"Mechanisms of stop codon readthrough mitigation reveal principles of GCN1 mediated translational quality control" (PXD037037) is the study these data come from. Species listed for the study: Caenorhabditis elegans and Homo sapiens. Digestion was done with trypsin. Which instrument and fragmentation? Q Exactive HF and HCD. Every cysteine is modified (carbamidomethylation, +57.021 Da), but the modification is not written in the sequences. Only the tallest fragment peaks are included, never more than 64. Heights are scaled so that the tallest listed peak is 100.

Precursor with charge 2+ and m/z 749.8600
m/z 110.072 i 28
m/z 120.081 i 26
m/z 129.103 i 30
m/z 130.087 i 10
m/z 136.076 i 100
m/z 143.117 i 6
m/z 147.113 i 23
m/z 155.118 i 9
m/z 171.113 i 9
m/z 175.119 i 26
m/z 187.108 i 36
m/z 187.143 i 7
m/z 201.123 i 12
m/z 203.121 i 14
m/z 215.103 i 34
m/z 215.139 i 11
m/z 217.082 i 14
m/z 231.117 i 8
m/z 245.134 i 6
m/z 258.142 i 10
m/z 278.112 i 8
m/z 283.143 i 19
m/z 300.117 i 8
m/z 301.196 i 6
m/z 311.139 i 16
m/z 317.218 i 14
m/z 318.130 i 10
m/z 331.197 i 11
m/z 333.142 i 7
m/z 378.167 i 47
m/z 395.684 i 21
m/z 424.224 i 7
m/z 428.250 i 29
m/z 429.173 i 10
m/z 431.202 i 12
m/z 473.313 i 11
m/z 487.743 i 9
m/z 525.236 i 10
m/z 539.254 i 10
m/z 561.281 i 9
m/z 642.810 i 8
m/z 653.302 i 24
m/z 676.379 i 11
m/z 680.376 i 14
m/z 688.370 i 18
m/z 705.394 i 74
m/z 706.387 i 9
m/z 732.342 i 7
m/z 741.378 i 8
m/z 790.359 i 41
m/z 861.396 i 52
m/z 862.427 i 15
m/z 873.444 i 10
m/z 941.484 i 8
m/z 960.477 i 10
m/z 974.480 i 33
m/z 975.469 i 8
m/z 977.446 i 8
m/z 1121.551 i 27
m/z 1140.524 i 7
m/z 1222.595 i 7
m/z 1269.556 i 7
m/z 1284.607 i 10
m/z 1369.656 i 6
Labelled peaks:
175.119,y1+ +R
539.254,y4+ +SNY
653.302,y5+ +N
790.359,y6+ +H
395.684,y6++
861.396,y7+ +A
431.202,y7++
974.480,y8+ +L
487.743,y8++
1121.551,y9+ +F
561.281,y9++
1284.607,y10+ +Y
642.810,y10++
215.103,b2+ +DV
378.167,b3+ +Y
525.236,b4+ +F
187.108,a2+
278.112,internal NY
283.143,internal YF-CO
311.139,internal YF
424.224,internal YFL
110.072,immonium H
120.081,immonium F
136.076,immonium Y
Candidate: DVYFLAHNSNYR
How sure: very high
Chemical formula: C68H95N19O20
Monoisotopic mass: 1497.7001 Da
Explained intensity: 55%
From protein: Uncharacterized protein F23B12.7 (F23B12.7, Q19753)
Protein positions: 429-440
Taxon: Caenorhabditis elegans
Observed mass: 1497.705 Da